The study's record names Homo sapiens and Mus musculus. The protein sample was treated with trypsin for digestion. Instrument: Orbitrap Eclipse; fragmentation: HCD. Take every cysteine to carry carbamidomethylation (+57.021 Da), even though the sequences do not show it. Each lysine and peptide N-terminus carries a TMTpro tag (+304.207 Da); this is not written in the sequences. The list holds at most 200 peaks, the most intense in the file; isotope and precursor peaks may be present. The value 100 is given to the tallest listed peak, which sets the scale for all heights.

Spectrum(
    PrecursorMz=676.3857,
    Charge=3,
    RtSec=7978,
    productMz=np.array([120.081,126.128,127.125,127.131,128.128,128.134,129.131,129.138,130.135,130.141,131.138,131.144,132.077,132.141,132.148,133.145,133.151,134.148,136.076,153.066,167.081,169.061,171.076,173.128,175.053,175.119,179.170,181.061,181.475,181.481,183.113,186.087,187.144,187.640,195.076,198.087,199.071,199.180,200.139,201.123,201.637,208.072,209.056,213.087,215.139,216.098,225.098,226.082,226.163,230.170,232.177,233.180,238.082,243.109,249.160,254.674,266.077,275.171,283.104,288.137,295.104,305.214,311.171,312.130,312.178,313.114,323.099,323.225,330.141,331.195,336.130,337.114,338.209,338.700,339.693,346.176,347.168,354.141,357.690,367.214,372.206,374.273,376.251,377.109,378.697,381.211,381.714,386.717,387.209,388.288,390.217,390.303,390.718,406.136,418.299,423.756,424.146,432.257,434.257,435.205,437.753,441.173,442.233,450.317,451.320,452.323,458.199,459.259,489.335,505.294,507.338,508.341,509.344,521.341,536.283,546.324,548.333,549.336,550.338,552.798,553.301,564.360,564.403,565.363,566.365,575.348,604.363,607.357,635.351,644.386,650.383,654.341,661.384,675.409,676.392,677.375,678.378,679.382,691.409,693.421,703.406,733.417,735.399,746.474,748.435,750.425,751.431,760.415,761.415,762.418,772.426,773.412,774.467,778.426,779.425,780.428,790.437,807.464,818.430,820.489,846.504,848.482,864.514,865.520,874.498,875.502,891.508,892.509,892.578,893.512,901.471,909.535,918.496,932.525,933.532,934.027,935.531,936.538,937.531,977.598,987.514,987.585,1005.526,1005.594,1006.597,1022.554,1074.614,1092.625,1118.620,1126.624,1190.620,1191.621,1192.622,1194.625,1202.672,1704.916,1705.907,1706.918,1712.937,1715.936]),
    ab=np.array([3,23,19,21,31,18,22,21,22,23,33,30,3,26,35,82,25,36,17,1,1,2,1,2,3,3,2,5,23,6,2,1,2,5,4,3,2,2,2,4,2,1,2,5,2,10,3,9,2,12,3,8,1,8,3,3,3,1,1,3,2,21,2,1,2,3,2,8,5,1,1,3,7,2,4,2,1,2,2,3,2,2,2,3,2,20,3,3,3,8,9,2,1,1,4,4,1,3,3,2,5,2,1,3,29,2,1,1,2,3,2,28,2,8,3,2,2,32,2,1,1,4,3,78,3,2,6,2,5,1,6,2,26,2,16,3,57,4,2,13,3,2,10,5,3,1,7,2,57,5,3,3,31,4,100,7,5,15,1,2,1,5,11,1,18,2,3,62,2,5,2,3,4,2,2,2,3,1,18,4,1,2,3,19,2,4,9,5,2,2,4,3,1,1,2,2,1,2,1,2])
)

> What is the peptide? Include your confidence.
PFETLLSQNQGGK
Confidence: almost certain
Alternative assignments: none in contention

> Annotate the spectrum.
779.425 is b4, 133.145 is reporter ion, 565.363 is y3, 892.509 is b5, 761.415 is b4-H2O, 678.378 is b3, 134.148 is reporter ion, 132.148 is reporter ion, 131.138 is reporter ion, 549.336 is b2, 128.128 is reporter ion, 131.144 is reporter ion, 451.320 is y1, 508.341 is y2, 132.141 is reporter ion, 133.151 is reporter ion, 126.128 is reporter ion, 130.141 is reporter ion, 130.135 is reporter ion, 129.131 is reporter ion, 127.131 is reporter ion, 305.214 is intact tag, 129.138 is reporter ion, 1005.594 is b6, 127.125 is reporter ion, 874.498 is b5-H2O, 128.134 is reporter ion, 807.464 is y5, 693.421 is y4, 864.514 is a5, 216.098 is int SQ, 1074.614 is b7-H2O, 521.341 is a2, 243.109 is int QN, 751.431 is a4, 780.428 is b4 isotope, 650.383 is a3, 1092.625 is b7, 762.418 is b4-H2O isotope, 893.512 is b5 isotope, 790.437 is y5-NH3, 330.141 is int SQN, 679.382 is b3 isotope, 1022.554 is y7, 918.496 is y6-NH3, 201.123 is int LS, 977.598 is a6, 198.087 is int SQ-H2O, 566.365 is y3 isotope, 120.081 is F immonium, 1005.526 is y7-NH3, 254.674 is y2++, 935.531 is y6, 675.409 is y4-H2O, 183.113 is int LS-H2O, 226.163 is y1++, 187.144 is int TL-CO, 452.323 is y1 isotope, 550.338 is b2 isotope, 1006.597 is b6 isotope, 173.128 is int LS-CO, 374.273 is a1, 1202.672 is b8-H2O, 875.502 is b5-H2O isotope, 1118.620 is y8-NH3, 215.139 is int TL, 987.585 is b6-H2O, 509.344 is y2 isotope, 548.333 is y3-NH3, 338.700 is y4-NH3++, 312.130 is int SQN-H2O, 865.520 is a5 isotope, 936.538 is y6 isotope, 458.199 is int SQNQ, 186.087 is int QG

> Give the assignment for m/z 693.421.
At m/z 693.421 the ion is y4, which denotes the last 4 residues (QGGK), charge 1+.

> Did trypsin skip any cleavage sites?
No missed cleavages.